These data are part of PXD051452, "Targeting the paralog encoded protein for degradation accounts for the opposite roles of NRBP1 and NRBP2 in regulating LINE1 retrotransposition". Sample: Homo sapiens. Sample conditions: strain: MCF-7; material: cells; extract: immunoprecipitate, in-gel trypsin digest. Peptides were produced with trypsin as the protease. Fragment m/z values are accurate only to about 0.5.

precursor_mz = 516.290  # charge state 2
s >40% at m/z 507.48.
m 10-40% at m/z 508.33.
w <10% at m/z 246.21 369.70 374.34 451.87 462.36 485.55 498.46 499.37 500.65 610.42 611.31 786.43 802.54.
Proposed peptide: QTAEVEVKK
Match confidence: 90%
Modifications: none
Molecular formula: C44H78N12O16
Backbone bonds with an ion: 1 of 8
Protein: Intermembrane lipid transfer protein VPS13A (VPS13A, Q96RL7)
Species: Homo sapiens
Fragment assignments: 374.34 -> y(3); 485.55 -> y(4)-H2O; 507.48 -> parent-H2O^2+